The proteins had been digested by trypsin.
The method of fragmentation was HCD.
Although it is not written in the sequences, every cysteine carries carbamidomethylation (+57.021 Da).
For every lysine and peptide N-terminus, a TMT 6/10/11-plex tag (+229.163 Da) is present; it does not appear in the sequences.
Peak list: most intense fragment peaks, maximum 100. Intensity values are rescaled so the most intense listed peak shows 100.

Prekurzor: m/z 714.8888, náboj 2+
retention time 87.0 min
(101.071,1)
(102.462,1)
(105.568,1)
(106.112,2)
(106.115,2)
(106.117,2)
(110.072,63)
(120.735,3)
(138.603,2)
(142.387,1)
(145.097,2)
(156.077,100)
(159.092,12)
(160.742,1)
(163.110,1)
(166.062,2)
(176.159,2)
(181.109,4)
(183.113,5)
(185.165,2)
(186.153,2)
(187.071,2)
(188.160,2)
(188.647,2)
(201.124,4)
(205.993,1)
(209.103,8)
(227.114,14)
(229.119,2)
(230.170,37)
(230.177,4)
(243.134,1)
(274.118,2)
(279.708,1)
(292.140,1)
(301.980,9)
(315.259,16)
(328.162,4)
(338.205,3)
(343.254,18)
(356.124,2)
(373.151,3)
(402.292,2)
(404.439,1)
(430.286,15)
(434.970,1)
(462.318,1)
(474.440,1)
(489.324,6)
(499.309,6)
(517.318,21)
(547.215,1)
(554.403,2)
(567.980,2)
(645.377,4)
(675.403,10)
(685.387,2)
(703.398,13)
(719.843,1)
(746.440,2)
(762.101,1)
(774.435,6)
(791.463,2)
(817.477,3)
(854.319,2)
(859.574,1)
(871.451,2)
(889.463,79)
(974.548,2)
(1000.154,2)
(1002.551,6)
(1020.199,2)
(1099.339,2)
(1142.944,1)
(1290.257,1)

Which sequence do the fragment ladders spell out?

The precursor sits at m/z 714.8888 with charge 2+, so the neutral mass is 1427.763 Da.

y ions: C-terminus first, starting mass water plus a proton (19.018):
y1 156.077: +137.059 = H
y2 227.114: +71.037 = A
y3 328.162: +101.048 = T
Delta mass, final y ion to intact peptide (MH+): 1100.61 = a stretch that the mass alone does not identify

b ladder, starting at 1.007 for a proton, read from the N-terminus:
b1 343.254: +342.247 = L/I with the terminal +229.16
b2 430.286: +87.032 = S
b3 517.318: +87.032 = S
b4 703.398: +186.080 = W
b5 774.435: +71.037 = A
b6 889.463: +115.028 = D
b7 1002.551: +113.088 = L/I

Across the two ladders, b 1002.551 to the complement of y 328.162: 99.06 = V

With a calculated mass of 1427.761 Da, ISSWADLVTAH is the matched peptide. The mass differences alone cannot distinguish L from I.

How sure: 99%
Peak annotations: 110.072: immonium H; 156.077: y1; 159.092: immonium W; 183.113: internal VT-18; 187.071: internal AD; 201.124: internal VT; 209.103: y2-18; 227.114: y2; 229.119: internal DL; 230.170: cleaved tag; 274.118: internal SW; 315.259: a1; 328.162: y3; 343.254: b1; 373.151: internal WAD; 402.292: a2; 430.286: b2; 489.324: a3; 499.309: b3-18; 517.318: b3; 675.403: a4; 685.387: b4-18; 703.398: b4; 746.440: a5; 774.435: b5; 871.451: b6-18; 889.463: b6; 974.548: a7; 1002.551: b7